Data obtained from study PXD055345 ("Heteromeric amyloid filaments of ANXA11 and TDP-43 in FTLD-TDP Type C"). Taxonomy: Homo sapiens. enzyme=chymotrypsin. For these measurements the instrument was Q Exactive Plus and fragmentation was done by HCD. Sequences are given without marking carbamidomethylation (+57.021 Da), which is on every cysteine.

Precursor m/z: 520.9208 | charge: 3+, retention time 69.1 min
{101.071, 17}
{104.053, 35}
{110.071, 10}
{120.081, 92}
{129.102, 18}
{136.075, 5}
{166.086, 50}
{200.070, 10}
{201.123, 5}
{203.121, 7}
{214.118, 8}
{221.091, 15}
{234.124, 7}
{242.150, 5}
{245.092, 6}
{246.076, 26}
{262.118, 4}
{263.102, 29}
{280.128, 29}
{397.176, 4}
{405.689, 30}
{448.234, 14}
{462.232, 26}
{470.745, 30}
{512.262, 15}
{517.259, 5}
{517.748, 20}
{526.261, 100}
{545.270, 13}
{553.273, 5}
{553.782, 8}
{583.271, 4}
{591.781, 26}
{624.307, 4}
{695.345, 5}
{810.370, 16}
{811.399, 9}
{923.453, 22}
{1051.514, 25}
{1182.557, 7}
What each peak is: [(166.09, "y1 +F"), (280.13, "y2 +N"), (553.27, "b5"), (624.31, "b6 +A"), (695.35, "b7 +A"), (810.37, "b8 +D"), (405.69, "b8++"), (923.45, "b9 +I"), (462.23, "b9++"), (1051.51, "b10 +Q"), (526.26, "b10++"), (1182.56, "b11 +M"), (591.78, "b11++"), (262.12, "y2-H2O"), (263.10, "y2-NH3"), (397.18, "b8-NH3++"), (517.26, "b10-H2O++"), (517.75, "b10-NH3++"), (583.27, "b11-NH3++"), (214.12, "VN internal"), (242.15, "IQ internal"), (101.07, "imm. Q"), (104.05, "imm. M"), (110.07, "imm. H"), (120.08, "imm. F")]
Call: KASEHAADIQMVNF - 99%
Mods: none | Formula: C67H105N19O22S | Precursor mass error: +0.2 ppm | Share of listed intensity explained: 76% | Bonds covered: 9 of 13 | Source protein: Synaptojanin-1 (SYNJ1, O43426) | Position in protein: 320-333 | Taxon: Homo sapiens | Precursor neutral mass: 1559.741 Da